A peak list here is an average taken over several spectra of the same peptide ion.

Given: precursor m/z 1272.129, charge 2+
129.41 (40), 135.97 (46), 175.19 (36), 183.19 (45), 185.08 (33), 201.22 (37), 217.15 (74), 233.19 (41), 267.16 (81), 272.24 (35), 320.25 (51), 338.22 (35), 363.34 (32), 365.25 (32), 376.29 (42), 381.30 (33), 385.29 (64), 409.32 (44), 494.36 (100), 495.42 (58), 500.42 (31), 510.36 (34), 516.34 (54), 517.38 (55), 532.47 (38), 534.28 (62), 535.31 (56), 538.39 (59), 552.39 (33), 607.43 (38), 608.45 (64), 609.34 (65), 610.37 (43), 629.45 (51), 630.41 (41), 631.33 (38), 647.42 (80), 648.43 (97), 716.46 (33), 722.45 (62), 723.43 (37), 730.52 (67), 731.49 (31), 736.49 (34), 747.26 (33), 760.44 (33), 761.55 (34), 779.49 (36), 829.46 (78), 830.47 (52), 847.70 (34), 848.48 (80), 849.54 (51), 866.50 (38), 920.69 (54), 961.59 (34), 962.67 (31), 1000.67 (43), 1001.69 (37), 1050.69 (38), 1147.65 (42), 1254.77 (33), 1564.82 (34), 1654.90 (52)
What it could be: {"HEAAEALGSIADQ[Deamidated]ESIALLEEFAK": 0.99}
Mods: deamidation on Q13
Elemental formula: C111H175N27O41
Theoretical neutral mass: 2542.2439 Da
Cleavages seen: 14 of 23
Residues the ladder does not order: H1-E2, D12-I16, A17-L18, L19-E20, F22-K24
Ion assignments:
* 365.25 = y3+
* 494.36 = y4+
* 736.49 = y6+
* 920.69 = y8+
* 1564.82 = y14+
* 267.16 = b2+
* 338.22 = b3+
* 409.32 = b4+
* 538.39 = b5+
* 609.34 = b6+
* 722.45 = b7+
* 779.49 = b8+
* 866.50 = b9+
* 1050.69 = b11+
* 320.25 = b3-H2O+
* 848.48 = b9-H2O+
* 961.59 = b10-H2O+
* 1147.65 = b12-H2O+
* 381.30 = a4+
* 723.43 = b7+ isotope

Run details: The sample material stems from Zea mays. Fragmented by HCD. Fragments were measured at unit resolution, so match them within 0.5 m/z.